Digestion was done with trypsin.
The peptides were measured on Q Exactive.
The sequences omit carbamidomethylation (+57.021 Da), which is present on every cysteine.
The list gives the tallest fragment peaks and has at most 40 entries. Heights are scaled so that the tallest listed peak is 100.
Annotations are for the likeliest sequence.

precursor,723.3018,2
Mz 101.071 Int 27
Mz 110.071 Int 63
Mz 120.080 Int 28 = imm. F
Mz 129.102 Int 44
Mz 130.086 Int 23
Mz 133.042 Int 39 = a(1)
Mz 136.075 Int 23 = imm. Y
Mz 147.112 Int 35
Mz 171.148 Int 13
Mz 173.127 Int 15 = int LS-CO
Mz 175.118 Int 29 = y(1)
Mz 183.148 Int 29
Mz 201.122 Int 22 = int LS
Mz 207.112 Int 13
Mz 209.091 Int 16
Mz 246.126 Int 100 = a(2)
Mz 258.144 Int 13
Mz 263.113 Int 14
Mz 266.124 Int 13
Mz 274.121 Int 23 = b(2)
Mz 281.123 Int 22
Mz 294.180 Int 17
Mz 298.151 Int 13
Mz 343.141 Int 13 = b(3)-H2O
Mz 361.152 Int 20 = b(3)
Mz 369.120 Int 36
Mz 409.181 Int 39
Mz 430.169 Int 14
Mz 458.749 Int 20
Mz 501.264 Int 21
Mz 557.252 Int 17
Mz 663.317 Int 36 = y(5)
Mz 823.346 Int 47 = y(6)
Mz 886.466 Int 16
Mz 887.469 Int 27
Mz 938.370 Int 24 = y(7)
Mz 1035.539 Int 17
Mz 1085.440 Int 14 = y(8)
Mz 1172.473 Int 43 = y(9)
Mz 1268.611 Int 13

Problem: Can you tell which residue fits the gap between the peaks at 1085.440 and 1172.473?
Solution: gap=87.033; residue=serine (S); residue mass=87.032

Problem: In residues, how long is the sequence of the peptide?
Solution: The peptide is 11 residues long.

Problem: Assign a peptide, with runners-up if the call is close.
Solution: {"CLSFDCPNNYR": 0.99}

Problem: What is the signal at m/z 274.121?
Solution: At m/z 274.121 the ion is b(2), which denotes the first 2 residues (CL), charge 1+.